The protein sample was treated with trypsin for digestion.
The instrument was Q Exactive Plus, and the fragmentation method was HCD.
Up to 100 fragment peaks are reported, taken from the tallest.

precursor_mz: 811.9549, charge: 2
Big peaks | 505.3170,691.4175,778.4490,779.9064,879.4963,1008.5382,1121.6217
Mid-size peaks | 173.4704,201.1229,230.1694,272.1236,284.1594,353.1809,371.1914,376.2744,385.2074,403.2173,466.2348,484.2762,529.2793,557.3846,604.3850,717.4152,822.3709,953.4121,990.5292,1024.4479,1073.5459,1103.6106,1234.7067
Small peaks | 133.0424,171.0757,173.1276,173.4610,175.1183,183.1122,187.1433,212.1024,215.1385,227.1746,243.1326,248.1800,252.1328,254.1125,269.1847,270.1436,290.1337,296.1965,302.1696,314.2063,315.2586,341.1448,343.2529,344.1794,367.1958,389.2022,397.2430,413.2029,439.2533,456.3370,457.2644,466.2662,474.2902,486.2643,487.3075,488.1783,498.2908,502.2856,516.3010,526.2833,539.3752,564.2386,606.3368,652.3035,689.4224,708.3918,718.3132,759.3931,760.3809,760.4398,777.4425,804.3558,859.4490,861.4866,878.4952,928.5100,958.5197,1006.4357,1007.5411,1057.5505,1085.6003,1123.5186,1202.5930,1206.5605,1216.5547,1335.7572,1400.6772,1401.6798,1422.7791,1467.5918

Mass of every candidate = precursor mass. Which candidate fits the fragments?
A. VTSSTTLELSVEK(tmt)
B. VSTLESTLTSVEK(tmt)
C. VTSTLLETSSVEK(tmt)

C (VTSTLLETSSVEK(tmt)).

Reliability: secure
Annotation: 173.1276 is a2; 183.1122 is b2-H2O; 187.1433 is internal TL-CO; 201.1229 is b2; 215.1385 is internal TL; 227.1746 is internal LL; 230.1694 is intact tag; 243.1326 is internal LE; 270.1436 is b3-H2O; 272.1236 is internal TST-H2O; 284.1594 is internal STL-H2O; 290.1337 is internal TST; 302.1696 is internal STL; 344.1794 is internal LET; 371.1914 is b4-H2O; 376.2744 is y1; 389.2022 is b4; 403.2173 is internal TSTL; 457.2644 is internal TLLE; 474.2902 is a5; 484.2762 is b5-H2O; 487.3075 is y2-H2O; 502.2856 is b5; 505.3170 is y2; 604.3850 is y3; 691.4175 is y4; 760.4398 is y5-H2O; 778.4490 is y5; 861.4866 is y6-H2O; 879.4963 is y6; 990.5292 is y7-H2O; 1008.5382 is y7; 1103.6106 is y8-H2O; 1121.6217 is y8; 1234.7067 is y9; 1335.7572 is y10; 1422.7791 is y11